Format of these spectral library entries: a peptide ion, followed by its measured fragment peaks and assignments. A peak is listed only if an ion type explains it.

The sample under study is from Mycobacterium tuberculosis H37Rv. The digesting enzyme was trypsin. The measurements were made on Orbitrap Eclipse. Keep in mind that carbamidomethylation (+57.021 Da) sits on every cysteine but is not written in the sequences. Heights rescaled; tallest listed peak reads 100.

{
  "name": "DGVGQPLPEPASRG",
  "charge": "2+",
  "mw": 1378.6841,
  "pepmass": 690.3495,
  "mz_values": [173.056, 183.150, 186.087, 211.144, 226.119, 227.104, 244.130, 272.125, 329.147, 357.183, 429.209, 439.196, 440.183, 457.203, 470.236, 487.264, 517.278, 616.305, 649.335, 696.338, 713.360, 826.443, 905.492, 906.470, 923.496, 1091.551, 1108.572],
  "intensity_values": [2, 4, 4, 3, 3, 3, 4, 17, 5, 9, 3, 4, 2, 2, 6, 23, 3, 2, 2, 3, 47, 6, 2, 3, 100, 3, 9],
  "assignment": ["b2+", "int PL-CO", "int GQ", "int PL", "int QP", "int PE", "a3+", "b3+", "b4+", "y7++", "a5+", "b5-H2O+", "b5-NH3+", "b5+", "y5-NH3+", "y5+", "y10-H2O++", "y6+", "b7-H2O+", "y7-NH3+", "y7+", "y8+", "y9-H2O+", "y9-NH3+", "y9+", "y11-NH3+", "y11+"]
}
Assignment confidence: very strong, 99%

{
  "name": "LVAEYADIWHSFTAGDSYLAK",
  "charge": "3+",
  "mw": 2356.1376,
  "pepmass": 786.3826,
  "mz_values": [110.071, 120.081, 129.102, 136.076, 147.113, 159.092, 185.165, 201.124, 213.160, 218.150, 284.198, 581.330, 679.331, 753.377, 798.399, 824.415, 925.471, 972.967, 1072.538, 1073.004, 1073.509, 1159.566, 1296.632],
  "intensity_values": [13, 58, 21, 35, 13, 15, 100, 23, 46, 13, 13, 17, 21, 17, 12, 13, 13, 17, 15, 34, 52, 32, 22],
  "assignment": ["imm. H", "imm. F", "y1-H2O+", "imm. Y", "y1+", "imm. W", "a2+", "y2-NH3+", "b2+", "y2+", "b3+", "y5+", "y6-NH3+", "y7+", "y14++", "y8+", "y9+", "y17++", "y10+", "y19++", "y19++ iso1", "y11+", "y12+"]
}
Assignment confidence: strong, 90%

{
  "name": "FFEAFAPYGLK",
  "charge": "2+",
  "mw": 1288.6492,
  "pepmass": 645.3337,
  "mz_values": [120.081, 129.102, 136.076, 147.113, 260.196, 267.150, 295.145, 577.336, 648.373, 866.484, 995.526],
  "intensity_values": [100, 20, 13, 14, 17, 67, 19, 63, 15, 28, 64],
  "assignment": ["imm. F", "y1-H2O+", "imm. Y", "y1+", "y2+", "a2+", "b2+", "y5+", "y6+", "y8+", "y9+"]
}
Assignment confidence: very strong, 99%

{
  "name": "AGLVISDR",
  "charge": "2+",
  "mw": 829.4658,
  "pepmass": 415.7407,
  "mz_values": [129.066, 158.092, 175.119, 242.150, 377.179, 490.264, 589.332],
  "intensity_values": [11, 13, 72, 23, 37, 100, 69],
  "assignment": ["b2+", "y1-NH3+", "y1+", "b3+", "y3+", "y4+", "y5+"]
}
Assignment confidence: very strong, 99%

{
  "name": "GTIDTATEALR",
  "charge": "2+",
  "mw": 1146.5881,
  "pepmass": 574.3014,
  "mz_values": [131.081, 159.076, 175.119, 254.150, 359.239, 470.225, 589.334, 660.368, 761.415, 858.429, 876.443, 989.517],
  "intensity_values": [10, 12, 65, 15, 18, 19, 37, 41, 69, 28, 100, 17],
  "assignment": ["a2+", "b2+", "y1+", "b3-H2O+", "y3+", "b5-H2O+", "y5+", "y6+", "y7+", "y8-H2O+", "y8+", "y9+"]
}
Assignment confidence: very strong, 99%